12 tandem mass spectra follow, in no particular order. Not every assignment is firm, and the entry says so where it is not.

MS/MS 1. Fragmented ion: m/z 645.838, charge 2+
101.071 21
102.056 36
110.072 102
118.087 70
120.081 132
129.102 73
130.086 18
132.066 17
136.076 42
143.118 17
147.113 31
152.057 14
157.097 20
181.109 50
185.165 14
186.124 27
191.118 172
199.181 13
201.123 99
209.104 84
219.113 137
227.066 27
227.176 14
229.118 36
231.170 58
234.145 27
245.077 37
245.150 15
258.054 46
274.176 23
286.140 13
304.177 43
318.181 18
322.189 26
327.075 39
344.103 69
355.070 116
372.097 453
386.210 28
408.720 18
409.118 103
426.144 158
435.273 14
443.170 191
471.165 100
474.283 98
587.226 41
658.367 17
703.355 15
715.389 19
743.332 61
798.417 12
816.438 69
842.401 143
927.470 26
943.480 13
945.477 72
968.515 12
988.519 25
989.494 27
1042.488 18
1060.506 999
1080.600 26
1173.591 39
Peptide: AFVRPSGTEDIV
Confidence in the match: 0.99
Mods: none; Order not shown by the fragments: A1-F2, P5-S6
What each peak is: 102.056 -> imm E, 118.087 -> y1, 120.081 -> imm F, 191.118 -> a2, 201.123 -> int DI-CO, 219.113 -> b2, 227.066 -> int ED-H2O, 229.118 -> int DI, 231.170 -> y2, 245.077 -> int ED, 318.181 -> b3, 408.720 -> b8++, 474.283 -> b4, 658.367 -> b6, 715.389 -> b7, 816.438 -> b8, 927.470 -> b9-H2O, 945.477 -> b9, 1042.488 -> b10-H2O, 1060.506 -> b10, 1173.591 -> b11

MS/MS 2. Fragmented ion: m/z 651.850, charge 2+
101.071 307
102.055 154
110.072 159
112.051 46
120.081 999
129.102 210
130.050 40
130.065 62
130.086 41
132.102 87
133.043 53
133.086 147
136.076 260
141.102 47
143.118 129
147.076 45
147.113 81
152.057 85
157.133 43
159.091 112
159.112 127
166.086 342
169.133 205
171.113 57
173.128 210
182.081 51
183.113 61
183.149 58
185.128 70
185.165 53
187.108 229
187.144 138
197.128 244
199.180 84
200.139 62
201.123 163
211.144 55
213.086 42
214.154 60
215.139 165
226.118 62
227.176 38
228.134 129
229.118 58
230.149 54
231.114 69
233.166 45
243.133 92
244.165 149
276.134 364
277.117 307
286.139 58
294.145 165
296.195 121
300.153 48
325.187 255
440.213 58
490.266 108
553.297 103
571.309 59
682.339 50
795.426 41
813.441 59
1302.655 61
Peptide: LTVADALEPVQF
Confidence in the match: 0.90
Mods: none; Order not shown by the fragments: L1-T2, V3-A6, L7-E8, P9-V10
What each peak is: 101.071 -> imm Q, 102.055 -> imm E, 120.081 -> imm F, 166.086 -> y1, 187.144 -> a2, 197.128 -> b2-H2O, 215.139 -> b2, 276.134 -> y2-H2O, 277.117 -> y2-NH3, 286.139 -> int VAD, 294.145 -> y2, 296.195 -> b3-H2O, 300.153 -> int DAL, 325.187 -> int PVQ, 490.266 -> y4, 553.297 -> b6-H2O, 571.309 -> b6, 795.426 -> b8-H2O, 813.441 -> b8

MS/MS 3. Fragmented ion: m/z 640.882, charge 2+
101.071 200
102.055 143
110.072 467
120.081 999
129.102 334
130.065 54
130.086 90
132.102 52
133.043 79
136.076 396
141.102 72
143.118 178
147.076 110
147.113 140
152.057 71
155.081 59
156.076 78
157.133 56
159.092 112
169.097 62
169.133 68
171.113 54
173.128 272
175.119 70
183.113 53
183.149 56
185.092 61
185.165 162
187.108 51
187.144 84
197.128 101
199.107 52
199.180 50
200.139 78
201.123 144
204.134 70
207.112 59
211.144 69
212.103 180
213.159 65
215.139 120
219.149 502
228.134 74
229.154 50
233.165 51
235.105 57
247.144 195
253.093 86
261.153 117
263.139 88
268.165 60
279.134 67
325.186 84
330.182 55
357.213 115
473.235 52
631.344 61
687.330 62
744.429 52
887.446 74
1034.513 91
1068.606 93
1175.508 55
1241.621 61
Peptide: IVPNILLE[+57.0215]QGK
Confidence in the match: 0.40
What each peak is: 101.071 -> imm Q, 129.102 -> y1-H2O, 130.086 -> y1-NH3, 147.113 -> y1, 185.165 -> a2, 187.108 -> y2-NH3, 204.134 -> y2, 213.159 -> b2, 631.344 -> y5, 744.429 -> y6, 1068.606 -> y9

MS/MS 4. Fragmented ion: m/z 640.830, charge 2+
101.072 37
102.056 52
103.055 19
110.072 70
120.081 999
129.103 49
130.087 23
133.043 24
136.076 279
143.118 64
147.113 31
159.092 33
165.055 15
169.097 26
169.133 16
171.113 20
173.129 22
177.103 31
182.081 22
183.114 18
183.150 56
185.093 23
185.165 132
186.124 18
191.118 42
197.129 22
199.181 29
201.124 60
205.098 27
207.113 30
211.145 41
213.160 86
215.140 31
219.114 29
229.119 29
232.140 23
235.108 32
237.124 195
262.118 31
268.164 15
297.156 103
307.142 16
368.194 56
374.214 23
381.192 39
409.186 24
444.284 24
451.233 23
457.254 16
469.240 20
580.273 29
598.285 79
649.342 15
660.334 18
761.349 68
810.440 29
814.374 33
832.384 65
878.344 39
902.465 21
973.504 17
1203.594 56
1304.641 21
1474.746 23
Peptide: VLPAQATEYAFA
Confidence in the match: 0.50
What each peak is: 101.072 -> imm Q, 102.056 -> imm E, 120.081 -> imm F, 136.076 -> imm Y, 169.097 -> int PA, 183.150 -> int LP-CO, 185.165 -> a2, 207.113 -> int YA-CO, 211.145 -> int LP, 213.160 -> b2, 219.114 -> y2-H2O, 235.108 -> int YA, 237.124 -> y2, 297.156 -> int PAQ, 368.194 -> int PAQA, 469.240 -> int PAQAT, 598.285 -> int PAQATE, 810.440 -> b8, 973.504 -> b9

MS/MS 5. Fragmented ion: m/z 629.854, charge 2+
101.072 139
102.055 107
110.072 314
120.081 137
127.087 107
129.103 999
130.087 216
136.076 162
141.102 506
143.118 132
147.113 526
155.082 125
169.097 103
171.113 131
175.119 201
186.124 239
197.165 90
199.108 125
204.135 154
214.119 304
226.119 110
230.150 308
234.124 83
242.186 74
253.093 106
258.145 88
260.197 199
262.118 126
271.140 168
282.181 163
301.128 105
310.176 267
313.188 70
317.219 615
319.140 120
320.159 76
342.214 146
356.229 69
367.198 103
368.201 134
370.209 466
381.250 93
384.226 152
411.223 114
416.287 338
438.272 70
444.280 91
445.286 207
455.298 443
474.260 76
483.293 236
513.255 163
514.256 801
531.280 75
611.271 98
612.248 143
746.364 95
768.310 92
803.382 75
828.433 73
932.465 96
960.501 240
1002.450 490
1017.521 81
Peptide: K[+57.0215]ITIGQSPTEK
Confidence in the match: 0.40
Next best: [+57.0215]-KITIGQSPTEK (prob. 0.20); KITIGQSPTE[+57.0215]K (prob. 0.05)
What each peak is (best match): 101.072 -> imm Q, 102.055 -> imm E, 129.103 -> y1-H2O, 130.087 -> y1-NH3, 147.113 -> y1, 258.145 -> y2-H2O, 282.181 -> b2-NH3, 384.226 -> b7-H2O++, 474.260 -> y4, 746.364 -> y7, 960.501 -> y9

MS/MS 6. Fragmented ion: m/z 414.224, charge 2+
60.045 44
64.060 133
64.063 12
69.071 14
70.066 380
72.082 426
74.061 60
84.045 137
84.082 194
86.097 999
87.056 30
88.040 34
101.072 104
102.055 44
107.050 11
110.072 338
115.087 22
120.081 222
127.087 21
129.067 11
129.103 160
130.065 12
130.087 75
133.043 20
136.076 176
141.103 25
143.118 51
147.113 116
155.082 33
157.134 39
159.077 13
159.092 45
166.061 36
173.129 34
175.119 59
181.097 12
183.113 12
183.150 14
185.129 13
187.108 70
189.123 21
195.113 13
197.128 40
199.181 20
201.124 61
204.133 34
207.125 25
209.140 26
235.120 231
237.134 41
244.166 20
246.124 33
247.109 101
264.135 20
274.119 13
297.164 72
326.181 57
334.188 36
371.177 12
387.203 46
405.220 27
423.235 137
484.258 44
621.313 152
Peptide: unknown

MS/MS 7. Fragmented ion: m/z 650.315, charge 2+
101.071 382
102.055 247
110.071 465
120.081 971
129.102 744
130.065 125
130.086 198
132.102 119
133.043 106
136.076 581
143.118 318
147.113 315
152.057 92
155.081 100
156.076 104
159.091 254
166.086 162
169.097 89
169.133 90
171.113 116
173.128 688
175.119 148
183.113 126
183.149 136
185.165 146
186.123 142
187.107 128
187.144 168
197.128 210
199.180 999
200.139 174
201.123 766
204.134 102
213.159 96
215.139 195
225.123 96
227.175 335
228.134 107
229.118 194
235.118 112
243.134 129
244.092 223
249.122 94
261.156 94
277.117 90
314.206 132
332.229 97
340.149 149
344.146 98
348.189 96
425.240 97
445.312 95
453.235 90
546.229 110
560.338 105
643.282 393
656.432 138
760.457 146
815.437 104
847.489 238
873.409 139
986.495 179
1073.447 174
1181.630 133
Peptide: ILDDLSPHDQF
Confidence in the match: 0.65
What each peak is: 101.071 -> imm Q, 110.071 -> imm H, 120.081 -> imm F, 166.086 -> y1, 199.180 -> a2, 227.175 -> b2, 277.117 -> y2-NH3, 314.206 -> a3, 344.146 -> int LDD, 546.229 -> y4, 643.282 -> y5, 1073.447 -> y9

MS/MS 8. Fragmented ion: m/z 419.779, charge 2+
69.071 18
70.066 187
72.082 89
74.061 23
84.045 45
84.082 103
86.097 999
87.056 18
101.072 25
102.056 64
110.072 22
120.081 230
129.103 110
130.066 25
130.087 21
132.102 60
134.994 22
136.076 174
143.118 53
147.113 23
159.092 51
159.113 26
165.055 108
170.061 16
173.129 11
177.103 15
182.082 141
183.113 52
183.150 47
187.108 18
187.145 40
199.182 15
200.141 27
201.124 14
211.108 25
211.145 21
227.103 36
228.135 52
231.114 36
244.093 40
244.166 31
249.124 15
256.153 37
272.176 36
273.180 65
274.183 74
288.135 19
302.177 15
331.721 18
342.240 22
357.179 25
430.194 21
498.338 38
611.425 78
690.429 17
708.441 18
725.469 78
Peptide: LNIRPLL
Confidence in the match: 0.85
Mods: none; Order not shown by the fragments: P5-L6
What each peak is: 70.066 -> imm P, 86.097 -> imm L/I, 87.056 -> imm N, 132.102 -> y1, 183.150 -> int PL-CO, 200.141 -> a2, 211.108 -> b2-NH3, 211.145 -> int PL, 228.135 -> b2, 342.240 -> y3, 498.338 -> y4, 611.425 -> y5, 690.429 -> b6-NH3, 708.441 -> y6-NH3, 725.469 -> y6

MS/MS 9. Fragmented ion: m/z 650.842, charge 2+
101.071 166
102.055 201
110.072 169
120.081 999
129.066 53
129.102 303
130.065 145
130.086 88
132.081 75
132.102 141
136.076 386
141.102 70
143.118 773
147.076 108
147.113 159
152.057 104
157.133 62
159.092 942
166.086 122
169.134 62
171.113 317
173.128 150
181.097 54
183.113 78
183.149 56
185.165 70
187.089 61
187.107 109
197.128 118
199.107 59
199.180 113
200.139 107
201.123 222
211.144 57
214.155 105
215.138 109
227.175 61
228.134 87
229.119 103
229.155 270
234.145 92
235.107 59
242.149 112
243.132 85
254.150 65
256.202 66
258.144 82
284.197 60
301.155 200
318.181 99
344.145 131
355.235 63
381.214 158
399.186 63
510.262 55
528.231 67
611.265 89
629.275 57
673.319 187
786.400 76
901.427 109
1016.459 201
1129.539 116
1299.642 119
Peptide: QIIPTAEETWL
Confidence in the match: 0.25
Next best: QILPTAEETWL (prob. 0.05)
What each peak is (best match): 101.071 -> a1, 102.055 -> imm E, 132.102 -> y1, 159.092 -> imm W, 214.155 -> a2, 242.149 -> b2, 318.181 -> y2, 355.235 -> b3

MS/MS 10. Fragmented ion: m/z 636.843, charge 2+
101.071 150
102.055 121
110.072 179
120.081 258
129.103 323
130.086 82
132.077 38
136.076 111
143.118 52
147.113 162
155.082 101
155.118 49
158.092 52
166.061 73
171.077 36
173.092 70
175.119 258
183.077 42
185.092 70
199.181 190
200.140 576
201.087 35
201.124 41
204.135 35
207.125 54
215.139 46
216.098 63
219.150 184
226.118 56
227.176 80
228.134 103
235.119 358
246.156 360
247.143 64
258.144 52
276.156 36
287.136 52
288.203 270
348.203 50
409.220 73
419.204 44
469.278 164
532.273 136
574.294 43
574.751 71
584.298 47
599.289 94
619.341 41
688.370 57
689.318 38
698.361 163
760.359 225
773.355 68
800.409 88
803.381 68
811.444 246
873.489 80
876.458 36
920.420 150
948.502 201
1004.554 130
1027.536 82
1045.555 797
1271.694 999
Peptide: [+57.0215]-GIPHLVTHDAR
Confidence in the match: 0.60
What each peak is: 110.072 -> imm H, 158.092 -> y1-NH3, 175.119 -> y1, 200.140 -> a2, 228.134 -> b2, 246.156 -> y2, 348.203 -> int IPH, 599.289 -> y5, 698.361 -> y6, 811.444 -> y7, 948.502 -> y8, 1027.536 -> b9, 1045.555 -> y9

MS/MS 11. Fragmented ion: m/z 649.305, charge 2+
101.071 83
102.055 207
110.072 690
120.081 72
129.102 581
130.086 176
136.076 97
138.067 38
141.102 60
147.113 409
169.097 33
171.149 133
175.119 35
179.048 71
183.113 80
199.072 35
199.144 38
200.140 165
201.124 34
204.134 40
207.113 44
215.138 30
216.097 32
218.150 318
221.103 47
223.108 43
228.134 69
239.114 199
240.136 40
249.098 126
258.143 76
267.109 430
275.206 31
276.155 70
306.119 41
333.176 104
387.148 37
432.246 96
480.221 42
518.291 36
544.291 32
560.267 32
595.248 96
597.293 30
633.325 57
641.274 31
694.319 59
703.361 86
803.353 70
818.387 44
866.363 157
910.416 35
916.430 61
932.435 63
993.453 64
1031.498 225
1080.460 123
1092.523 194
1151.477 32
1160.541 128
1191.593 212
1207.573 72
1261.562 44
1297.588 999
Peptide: HEGGVDVGDVDAK
Confidence in the match: 0.99
Mods: none; Order not shown by the fragments: G3-V5, G8-D9
What each peak is: 102.055 -> imm E, 110.072 -> imm H, 129.102 -> y1-H2O, 130.086 -> y1-NH3, 147.113 -> y1, 200.140 -> y2-H2O, 201.124 -> y2-NH3, 218.150 -> y2, 239.114 -> a2, 249.098 -> b2-H2O, 267.109 -> b2, 306.119 -> b3-H2O, 333.176 -> y3, 387.148 -> int DVGD, 432.246 -> y4, 480.221 -> b5, 595.248 -> b6, 694.319 -> b7, 703.361 -> y7, 818.387 -> y8, 866.363 -> b9, 1031.498 -> y11, 1080.460 -> b11, 1160.541 -> y12

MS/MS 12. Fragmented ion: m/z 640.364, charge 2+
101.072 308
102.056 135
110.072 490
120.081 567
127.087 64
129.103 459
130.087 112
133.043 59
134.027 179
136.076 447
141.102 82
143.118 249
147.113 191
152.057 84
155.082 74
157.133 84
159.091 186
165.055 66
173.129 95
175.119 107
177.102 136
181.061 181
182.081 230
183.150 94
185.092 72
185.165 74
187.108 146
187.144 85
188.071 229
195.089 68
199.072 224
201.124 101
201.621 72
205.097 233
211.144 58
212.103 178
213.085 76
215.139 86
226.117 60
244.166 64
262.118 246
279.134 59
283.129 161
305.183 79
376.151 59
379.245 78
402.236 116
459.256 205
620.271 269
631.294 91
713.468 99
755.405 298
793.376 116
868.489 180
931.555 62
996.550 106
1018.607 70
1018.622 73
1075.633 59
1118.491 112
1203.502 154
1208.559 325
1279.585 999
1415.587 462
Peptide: KIHPQTIISGW
Confidence in the match: 0.60
What each peak is: 101.072 -> imm Q, 110.072 -> imm H, 159.091 -> imm W, 205.097 -> y1, 262.118 -> y2, 379.245 -> b3, 1018.607 -> b9, 1075.633 -> b10

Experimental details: Sampled organism(s): Mus musculus. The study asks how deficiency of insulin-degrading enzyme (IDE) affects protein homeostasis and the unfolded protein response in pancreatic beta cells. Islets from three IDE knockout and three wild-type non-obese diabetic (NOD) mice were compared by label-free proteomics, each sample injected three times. Proteolysis: trypsin. Acquisition instrument: timsTOF. Peaks come from MaxQuant's processed lists, in which most multiply charged fragments are given as 1+.